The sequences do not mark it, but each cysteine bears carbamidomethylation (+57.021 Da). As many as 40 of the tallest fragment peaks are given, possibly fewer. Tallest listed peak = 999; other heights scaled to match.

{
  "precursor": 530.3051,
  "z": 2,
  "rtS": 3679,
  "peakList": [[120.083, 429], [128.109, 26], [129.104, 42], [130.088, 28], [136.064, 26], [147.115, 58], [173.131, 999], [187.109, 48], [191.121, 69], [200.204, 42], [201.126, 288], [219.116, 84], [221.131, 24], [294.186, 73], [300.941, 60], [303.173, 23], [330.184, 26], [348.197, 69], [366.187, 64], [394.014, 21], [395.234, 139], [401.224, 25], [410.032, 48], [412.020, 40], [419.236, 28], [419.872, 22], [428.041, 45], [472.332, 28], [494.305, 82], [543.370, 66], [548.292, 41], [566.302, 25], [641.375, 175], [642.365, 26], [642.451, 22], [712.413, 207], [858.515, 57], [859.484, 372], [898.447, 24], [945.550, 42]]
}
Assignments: 147.115 is y1 +K, 294.186 is y2 +F, 395.234 is y3 +T, 494.305 is y4 +V, 641.375 is y5 +F, 712.413 is y6 +A, 859.484 is y7 +F, 201.126 is b2 +SL, 348.197 is b3 +F, 419.236 is b4 +A, 566.302 is b5 +F, 129.104 is y1-H2O, 130.088 is y1-NH3, 330.184 is b3-H2O, 401.224 is b4-H2O, 548.292 is b5-H2O, 173.131 is a2, 191.121 is FA-CO internal, 219.116 is FA internal, 366.187 is FAF internal, 120.083 is imm F
Call: SLFAFVTFK
Confidence in the match: almost certain
Modified residues: none
Molecular formula: C54H78N10O12
Precursor mass error: +14.7 ppm
Explained intensity: 83%
Bonds covered: 7 of 8
Measured neutral mass: 1058.596 Da
Order taken from the database: S1-L2

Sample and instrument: Experimental condition: material: bacterial cells; medium: meat simulation medium; time: exponential growth phase. Proteolytic enzyme: trypsin. The peptide ions were fragmented by HCD; the mass spectrometer was Q Exactive HF-X.